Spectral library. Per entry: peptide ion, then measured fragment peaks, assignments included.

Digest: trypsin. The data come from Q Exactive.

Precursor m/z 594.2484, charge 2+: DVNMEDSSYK
84.045 | 5 <imm. E-H2O>
84.082 | 54 <imm. K-NH3>
86.097 | 4
87.056 | 7 <imm. N>
88.040 | 11 <a1>
101.072 | 4
101.108 | 2 <imm. K>
102.056 | 2 <imm. E>
104.053 | 3 <imm. M>
115.087 | 3
116.071 | 2
120.081 | 10
127.087 | 7
129.103 | 27 <y1-H2O>
130.087 | 4 <y1-NH3>
136.062 | 2
136.076 | 4 <imm. Y>
142.086 | 6
147.113 | 8 <y1>
152.057 | 2
155.082 | 2
159.113 | 2
161.092 | 2
169.097 | 6
170.081 | 2
170.093 | 6
171.113 | 10
175.119 | 2
181.097 | 2
187.108 | 100 <a2>
189.087 | 2
199.108 | 6
204.630 | 4
207.113 | 2
209.129 | 3
212.103 | 6
215.103 | 17 <b2>
218.096 | 5 <internal NM-CO>
226.119 | 4
226.155 | 8
229.064 | 2
229.130 | 2
240.134 | 2
244.166 | 3
246.091 | 4 <internal NM>
310.176 | 6 <y2>
329.146 | 9 <b3>
340.162 | 5
397.208 | 5 <y3>
401.131 | 2
484.240 | 9 <y4>
599.268 | 9 <y5>
651.322 | 2
710.300 | 3 <y6-H2O>
728.311 | 11 <y6>
748.374 | 5
766.353 | 4
853.385 | 6
859.351 | 8 <y7>
901.473 | 3
956.368 | 5 <y8-NH3>
973.394 | 13 <y8>
998.525 | 7
1000.451 | 2
ID confidence: confident